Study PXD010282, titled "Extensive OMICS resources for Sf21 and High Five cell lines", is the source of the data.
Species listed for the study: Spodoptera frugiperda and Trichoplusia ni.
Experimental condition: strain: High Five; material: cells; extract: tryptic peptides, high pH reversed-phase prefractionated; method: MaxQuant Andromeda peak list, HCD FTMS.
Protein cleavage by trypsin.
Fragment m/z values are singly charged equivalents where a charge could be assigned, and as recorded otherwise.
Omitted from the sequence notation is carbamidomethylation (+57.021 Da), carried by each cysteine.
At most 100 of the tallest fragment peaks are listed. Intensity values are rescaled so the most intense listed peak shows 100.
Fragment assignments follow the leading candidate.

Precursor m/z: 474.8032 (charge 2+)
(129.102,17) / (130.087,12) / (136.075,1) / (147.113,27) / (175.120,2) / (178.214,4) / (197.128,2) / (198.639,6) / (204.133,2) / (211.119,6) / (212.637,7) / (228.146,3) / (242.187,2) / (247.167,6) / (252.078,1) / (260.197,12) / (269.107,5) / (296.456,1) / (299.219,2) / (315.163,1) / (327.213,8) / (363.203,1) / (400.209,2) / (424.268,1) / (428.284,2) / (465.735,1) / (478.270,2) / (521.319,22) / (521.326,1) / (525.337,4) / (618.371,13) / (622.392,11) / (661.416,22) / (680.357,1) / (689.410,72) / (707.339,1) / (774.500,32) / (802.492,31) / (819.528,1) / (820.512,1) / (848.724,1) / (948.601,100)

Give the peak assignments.
y1 +K (147.113) | y2 +L (260.197) | y4 +PA (428.284) | y5 +P (525.337) | y6 +P (622.392) | b2 +AR (228.146) | b3 +V (327.213) | b4 +P (424.268) | b4²⁺ (212.637) | b5 +P (521.319) | b6 +P (618.371) | b7 +A (689.410) | b8 +L (802.492) | y1-H2O (129.102) | y1-NH3 (130.087) | y2-H2O (242.187) | b2-NH3 (211.119) | a3 (299.219) | a7 (661.416) | a8 (774.500) | precursor (948.601) | internal VP (197.128) | internal PPPA (363.203)

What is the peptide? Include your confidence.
{"ARVPPPALK": "near certain, 99%"}

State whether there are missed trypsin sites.
Yes: after R2 (1 in all).

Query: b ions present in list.
b2, b3, b4, b5, b6, b7 and b8.